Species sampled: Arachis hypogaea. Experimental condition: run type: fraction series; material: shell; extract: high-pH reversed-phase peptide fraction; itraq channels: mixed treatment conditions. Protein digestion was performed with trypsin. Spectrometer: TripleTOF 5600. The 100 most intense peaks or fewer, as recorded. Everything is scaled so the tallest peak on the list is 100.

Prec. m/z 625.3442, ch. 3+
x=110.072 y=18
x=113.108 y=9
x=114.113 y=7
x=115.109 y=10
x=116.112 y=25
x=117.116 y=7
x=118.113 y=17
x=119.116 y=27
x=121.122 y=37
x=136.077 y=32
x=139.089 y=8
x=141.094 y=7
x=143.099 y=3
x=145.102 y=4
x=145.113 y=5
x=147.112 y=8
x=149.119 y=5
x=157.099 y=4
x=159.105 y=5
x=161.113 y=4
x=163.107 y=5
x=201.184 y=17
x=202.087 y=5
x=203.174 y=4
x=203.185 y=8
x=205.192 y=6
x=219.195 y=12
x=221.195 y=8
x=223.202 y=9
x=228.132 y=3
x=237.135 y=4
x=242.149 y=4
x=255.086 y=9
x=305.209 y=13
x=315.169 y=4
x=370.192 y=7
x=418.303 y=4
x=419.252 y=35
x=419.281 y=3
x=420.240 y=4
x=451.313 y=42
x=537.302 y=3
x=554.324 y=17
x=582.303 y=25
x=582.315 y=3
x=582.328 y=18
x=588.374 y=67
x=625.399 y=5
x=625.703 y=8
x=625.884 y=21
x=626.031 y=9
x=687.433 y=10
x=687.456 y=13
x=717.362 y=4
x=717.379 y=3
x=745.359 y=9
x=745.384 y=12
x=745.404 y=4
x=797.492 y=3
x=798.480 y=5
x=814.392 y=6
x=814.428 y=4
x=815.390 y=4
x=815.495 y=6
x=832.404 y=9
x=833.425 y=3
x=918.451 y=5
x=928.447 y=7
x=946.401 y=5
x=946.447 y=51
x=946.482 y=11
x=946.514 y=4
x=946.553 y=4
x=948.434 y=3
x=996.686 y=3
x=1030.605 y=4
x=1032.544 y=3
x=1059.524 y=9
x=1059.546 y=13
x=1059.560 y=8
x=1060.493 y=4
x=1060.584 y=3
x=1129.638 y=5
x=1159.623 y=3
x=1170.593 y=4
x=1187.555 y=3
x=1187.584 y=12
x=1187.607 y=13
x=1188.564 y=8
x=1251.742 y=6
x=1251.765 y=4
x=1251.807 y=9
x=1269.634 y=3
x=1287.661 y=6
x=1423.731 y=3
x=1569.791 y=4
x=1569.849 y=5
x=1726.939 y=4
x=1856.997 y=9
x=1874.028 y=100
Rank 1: (+304.21)-NYYSNLQVHK(+304.21), near certain
Error: -10.7 ppm
Share of listed intensity explained: 59%
Backbone bonds with an ion: 9 of 9
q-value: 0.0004
From protein: peroxidase (Ahy_A04g020868, A0A445DIV1)
Organism: Arachis hypogaea
Ion assignments: 110.072 [immonium H], 113.108 [tag reporter], 114.113 [tag reporter], 115.109 [tag reporter], 116.112 [tag reporter], 117.116 [tag reporter], 118.113 [tag reporter], 119.116 [tag reporter], 121.122 [tag reporter], 136.077 [immonium Y], 305.209 [intact tag], 419.252 [b1], 451.313 [y1], 554.324 [a2], 582.315 [b2], 588.374 [y2], 687.456 [y3], 717.379 [a3], 745.384 [b3], 797.492 [y4-H2O], 798.480 [y4-NH3], 814.392 [b4-H2O], 815.390 [b4-H2O M+1], 815.495 [y4], 832.404 [b4], 928.447 [b5-H2O], 946.447 [b5], 1059.546 [b6], 1129.638 [y7], 1170.593 [b7-NH3], 1187.607 [b7], 1269.634 [b8-NH3], 1423.731 [b9], 1874.028 [precursor]